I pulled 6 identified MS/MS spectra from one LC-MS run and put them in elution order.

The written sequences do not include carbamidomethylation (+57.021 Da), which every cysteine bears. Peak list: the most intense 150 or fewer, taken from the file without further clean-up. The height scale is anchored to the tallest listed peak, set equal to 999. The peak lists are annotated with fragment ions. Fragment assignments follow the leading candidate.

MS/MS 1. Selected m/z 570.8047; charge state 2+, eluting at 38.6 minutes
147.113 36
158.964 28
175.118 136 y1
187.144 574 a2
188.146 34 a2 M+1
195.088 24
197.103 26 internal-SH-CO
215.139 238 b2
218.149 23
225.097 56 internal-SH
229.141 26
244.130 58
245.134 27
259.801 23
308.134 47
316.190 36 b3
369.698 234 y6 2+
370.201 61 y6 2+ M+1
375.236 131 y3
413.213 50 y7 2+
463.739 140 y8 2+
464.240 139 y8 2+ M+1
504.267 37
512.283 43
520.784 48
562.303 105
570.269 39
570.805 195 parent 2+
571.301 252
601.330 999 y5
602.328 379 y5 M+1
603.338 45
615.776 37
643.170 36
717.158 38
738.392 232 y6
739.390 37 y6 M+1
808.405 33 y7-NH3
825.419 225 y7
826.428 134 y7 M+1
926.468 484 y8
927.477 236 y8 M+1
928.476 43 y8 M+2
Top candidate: TLTSHPETVR
Confidence in the match: 0.99

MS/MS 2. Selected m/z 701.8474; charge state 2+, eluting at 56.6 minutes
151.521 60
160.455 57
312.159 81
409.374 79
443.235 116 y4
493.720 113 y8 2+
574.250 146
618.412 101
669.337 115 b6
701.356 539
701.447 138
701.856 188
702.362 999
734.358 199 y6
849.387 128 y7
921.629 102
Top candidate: IFVGHDYQPNGR
Confidence in the match: 0.90

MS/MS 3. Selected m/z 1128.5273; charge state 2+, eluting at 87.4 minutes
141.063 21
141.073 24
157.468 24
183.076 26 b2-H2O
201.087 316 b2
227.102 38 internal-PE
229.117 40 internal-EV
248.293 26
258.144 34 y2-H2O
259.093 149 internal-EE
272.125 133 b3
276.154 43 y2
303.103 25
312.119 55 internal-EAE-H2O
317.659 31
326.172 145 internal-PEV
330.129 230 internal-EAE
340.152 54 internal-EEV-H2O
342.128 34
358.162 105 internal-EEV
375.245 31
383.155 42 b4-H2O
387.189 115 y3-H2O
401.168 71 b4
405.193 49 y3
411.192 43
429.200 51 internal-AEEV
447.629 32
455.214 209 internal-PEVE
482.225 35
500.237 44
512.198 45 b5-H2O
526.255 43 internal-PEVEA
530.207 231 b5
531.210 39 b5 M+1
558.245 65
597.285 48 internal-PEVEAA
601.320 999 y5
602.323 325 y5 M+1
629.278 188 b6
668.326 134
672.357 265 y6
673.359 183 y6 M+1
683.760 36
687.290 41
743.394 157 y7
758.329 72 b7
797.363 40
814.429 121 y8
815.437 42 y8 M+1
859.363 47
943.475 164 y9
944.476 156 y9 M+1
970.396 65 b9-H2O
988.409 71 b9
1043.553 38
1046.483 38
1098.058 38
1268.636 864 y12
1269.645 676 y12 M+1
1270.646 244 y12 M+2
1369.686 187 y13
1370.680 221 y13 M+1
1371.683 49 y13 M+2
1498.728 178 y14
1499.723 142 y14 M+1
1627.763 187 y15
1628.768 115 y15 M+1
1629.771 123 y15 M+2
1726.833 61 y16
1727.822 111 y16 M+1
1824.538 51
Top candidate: AEAEEVEETPEVEAAAPVEEK
Confidence in the match: 0.99

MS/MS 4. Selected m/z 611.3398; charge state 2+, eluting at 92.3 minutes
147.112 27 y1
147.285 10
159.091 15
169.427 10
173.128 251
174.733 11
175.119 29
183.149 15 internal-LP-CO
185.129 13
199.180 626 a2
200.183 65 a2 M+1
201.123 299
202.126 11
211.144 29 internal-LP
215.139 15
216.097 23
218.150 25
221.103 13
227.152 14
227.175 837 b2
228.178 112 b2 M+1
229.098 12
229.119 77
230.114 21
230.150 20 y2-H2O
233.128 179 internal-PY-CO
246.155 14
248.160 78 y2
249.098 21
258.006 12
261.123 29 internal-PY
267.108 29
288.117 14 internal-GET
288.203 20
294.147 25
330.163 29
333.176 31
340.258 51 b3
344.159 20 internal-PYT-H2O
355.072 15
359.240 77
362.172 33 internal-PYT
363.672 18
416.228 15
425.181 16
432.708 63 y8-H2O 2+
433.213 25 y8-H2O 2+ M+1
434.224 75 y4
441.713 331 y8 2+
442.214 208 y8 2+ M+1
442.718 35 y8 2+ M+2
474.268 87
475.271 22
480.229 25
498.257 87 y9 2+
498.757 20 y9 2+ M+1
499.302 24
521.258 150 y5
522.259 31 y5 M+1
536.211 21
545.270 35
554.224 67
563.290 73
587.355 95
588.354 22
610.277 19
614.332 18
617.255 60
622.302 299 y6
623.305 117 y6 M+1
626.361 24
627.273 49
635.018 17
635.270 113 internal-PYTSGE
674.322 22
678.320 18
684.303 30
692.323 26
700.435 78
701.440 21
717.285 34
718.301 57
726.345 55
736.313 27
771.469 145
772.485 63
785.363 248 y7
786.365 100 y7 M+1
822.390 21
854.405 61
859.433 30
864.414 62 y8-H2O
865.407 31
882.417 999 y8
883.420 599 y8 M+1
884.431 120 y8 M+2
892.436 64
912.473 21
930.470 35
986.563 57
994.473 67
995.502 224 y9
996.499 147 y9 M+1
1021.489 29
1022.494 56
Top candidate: LLLPYTSGETK
Confidence in the match: 0.99

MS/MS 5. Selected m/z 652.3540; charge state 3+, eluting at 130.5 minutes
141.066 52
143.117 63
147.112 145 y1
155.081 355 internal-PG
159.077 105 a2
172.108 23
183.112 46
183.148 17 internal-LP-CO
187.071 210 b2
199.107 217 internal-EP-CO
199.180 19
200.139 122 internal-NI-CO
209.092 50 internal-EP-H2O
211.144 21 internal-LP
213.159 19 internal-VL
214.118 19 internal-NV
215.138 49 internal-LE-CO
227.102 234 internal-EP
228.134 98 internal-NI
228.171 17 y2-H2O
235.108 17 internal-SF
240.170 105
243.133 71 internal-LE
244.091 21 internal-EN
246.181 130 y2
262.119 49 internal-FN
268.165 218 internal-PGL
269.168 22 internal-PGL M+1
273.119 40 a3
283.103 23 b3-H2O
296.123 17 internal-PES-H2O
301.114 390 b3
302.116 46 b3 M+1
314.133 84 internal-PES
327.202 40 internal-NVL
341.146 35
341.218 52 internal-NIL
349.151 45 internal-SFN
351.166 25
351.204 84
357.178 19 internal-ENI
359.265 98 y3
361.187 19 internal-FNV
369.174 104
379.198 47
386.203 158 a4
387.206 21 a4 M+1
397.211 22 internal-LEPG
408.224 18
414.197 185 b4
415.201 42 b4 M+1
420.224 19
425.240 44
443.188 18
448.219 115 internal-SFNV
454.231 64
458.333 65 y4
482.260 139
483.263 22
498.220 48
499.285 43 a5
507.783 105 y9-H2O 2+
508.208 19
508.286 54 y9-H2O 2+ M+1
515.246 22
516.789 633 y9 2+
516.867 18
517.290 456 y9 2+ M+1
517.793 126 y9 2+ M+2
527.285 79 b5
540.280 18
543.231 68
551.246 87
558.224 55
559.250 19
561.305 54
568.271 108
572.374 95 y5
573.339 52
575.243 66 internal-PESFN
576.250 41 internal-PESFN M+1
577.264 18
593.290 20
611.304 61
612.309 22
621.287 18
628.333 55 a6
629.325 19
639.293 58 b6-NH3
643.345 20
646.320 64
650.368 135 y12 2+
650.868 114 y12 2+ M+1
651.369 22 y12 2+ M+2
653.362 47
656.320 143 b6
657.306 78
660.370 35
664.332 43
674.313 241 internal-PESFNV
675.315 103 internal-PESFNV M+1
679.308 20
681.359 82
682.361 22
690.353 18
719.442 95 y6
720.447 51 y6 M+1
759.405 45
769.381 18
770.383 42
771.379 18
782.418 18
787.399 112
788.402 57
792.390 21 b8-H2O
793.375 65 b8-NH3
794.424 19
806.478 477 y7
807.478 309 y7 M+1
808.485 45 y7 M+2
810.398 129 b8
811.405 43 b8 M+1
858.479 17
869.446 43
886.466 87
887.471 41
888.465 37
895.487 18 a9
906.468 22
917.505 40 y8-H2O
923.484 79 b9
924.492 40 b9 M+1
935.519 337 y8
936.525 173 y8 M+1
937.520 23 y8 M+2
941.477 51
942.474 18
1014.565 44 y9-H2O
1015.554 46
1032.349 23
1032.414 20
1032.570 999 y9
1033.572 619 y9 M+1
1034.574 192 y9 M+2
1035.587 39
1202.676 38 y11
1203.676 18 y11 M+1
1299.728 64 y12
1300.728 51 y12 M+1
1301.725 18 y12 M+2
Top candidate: GENILEPGLPESFNVLVK
Confidence in the match: 0.99

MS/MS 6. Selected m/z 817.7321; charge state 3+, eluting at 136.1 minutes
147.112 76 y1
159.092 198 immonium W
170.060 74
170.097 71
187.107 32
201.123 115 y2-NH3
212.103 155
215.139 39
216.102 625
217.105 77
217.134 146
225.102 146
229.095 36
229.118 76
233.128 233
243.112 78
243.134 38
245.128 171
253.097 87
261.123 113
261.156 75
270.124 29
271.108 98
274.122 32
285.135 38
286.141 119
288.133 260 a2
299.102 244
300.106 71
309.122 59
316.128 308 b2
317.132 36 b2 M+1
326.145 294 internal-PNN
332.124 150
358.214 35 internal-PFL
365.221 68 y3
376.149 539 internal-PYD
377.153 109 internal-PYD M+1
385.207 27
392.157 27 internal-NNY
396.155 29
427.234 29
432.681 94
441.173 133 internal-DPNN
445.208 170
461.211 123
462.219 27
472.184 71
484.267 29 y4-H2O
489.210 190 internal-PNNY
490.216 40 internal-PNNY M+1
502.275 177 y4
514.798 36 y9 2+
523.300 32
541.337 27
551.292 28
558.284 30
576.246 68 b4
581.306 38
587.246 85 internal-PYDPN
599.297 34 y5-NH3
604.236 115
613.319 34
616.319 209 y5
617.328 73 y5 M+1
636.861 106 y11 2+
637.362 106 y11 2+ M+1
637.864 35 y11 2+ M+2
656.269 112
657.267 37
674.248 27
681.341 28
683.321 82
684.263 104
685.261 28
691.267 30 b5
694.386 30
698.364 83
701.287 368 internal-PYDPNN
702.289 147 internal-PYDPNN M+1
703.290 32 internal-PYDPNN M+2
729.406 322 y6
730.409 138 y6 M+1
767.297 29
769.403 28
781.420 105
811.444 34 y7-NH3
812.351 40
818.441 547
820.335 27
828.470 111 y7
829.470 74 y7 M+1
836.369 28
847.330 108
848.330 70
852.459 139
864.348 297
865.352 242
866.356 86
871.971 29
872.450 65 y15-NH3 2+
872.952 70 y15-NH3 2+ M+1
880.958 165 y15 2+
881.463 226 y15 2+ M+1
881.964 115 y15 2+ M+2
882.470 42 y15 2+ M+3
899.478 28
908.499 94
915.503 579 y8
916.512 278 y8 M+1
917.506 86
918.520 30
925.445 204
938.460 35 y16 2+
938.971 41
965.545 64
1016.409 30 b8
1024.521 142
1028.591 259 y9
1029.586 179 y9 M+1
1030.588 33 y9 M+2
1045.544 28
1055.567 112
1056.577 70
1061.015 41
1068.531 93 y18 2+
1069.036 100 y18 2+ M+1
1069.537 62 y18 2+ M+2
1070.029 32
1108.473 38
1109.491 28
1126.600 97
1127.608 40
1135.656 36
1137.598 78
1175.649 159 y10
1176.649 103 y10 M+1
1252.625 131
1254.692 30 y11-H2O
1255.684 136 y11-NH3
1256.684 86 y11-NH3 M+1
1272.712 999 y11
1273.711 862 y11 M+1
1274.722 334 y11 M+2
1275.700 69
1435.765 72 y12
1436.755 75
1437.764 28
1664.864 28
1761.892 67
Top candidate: WEPYDPNNYPFLSVLNHFAK
Confidence in the match: 0.99

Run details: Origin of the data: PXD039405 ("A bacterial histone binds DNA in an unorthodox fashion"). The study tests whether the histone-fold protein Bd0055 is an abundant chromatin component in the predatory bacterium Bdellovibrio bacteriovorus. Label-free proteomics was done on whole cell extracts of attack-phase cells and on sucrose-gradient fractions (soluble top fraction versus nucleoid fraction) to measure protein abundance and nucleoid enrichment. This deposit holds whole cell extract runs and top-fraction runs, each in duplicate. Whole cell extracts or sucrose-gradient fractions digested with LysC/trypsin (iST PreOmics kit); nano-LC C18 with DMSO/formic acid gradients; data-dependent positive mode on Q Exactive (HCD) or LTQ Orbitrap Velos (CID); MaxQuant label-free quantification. Sample details: organism: Bdellovibrio bacteriovorus; material: cells; extract: whole cell extract; method: Q Exactive, HCD, 120 min gradient. Protein cleavage by trypsin. The spectra were recorded with HCD fragmentation.